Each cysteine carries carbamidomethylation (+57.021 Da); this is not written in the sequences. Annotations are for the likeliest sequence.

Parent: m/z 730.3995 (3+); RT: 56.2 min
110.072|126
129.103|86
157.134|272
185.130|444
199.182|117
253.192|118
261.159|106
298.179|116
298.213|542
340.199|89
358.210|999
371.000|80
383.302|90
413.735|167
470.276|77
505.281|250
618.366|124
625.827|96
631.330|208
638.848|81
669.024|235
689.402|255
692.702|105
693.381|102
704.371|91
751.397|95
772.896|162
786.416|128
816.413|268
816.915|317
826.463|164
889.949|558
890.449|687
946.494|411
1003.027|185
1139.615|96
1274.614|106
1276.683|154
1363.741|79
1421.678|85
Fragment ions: immonium H at 110.072; y1-H2O at 129.103; a2 at 157.134; b2 at 185.130; y3 at 261.159; b3 at 298.213; y4-H2O at 340.199; y4 at 358.210; y8++ at 413.735; y9++ at 470.276; y5 at 505.281; y6 at 618.366; b11++ at 625.827; y17+++ at 631.330; y12++ at 638.848; y18+++ at 669.024; y7 at 689.402; y19+++ at 692.702; y13++ at 704.371; y14++ at 772.896; b14++ at 786.416; y15++ at 816.413; y15++ M+1 at 816.915; y8 at 826.463; y16++ at 889.949; y16++ M+1 at 890.449; y17++ at 946.494; y18++ at 1003.027; y11 at 1139.615; y12 at 1276.683; b12 at 1363.741
Proposed peptides: {"LAIIFSHMHAELHALFPGGK": "almost certain"}
PTMs: none | Molecular formula: C103H157N27O24S | Precursor error: +6.9 ppm | Bonds covered: 16 of 19 | From protein: E3 ubiquitin-protein ligase CBL-C (CBLC, Q9ULV8) | Organism: Homo sapiens

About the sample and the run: Sample origin: Homo sapiens. Enzyme used for proteolysis: trypsin. Tandem mass spectra were obtained by HCD.